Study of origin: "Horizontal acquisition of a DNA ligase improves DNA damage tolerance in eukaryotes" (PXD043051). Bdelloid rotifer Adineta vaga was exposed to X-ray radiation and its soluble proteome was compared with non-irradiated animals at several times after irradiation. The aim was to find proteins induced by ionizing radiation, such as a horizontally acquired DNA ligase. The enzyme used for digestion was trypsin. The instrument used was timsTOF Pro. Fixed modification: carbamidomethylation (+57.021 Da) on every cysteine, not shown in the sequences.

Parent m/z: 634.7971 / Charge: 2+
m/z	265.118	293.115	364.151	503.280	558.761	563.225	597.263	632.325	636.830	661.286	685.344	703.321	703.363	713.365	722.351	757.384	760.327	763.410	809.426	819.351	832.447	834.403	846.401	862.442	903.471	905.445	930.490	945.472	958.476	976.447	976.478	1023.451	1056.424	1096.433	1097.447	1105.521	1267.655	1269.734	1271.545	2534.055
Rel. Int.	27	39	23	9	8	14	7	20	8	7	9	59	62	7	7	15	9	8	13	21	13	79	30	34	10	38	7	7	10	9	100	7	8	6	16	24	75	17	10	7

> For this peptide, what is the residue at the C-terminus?
Lysine (K)

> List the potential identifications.
#1 YEAAMAELNEK [0.99]

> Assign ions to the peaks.
976.478 [y9]; 834.403 [y7]; 703.363 [y6]; 293.115 [b2]; 905.445 [y8]; 265.118 [a2]; 1105.521 [y10]; 364.151 [b3]; 632.325 [y5]; 958.476 [y9-H2O]; 503.280 [y4]

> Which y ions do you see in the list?
y4, y5, y6, y7, y8, y9 and y10.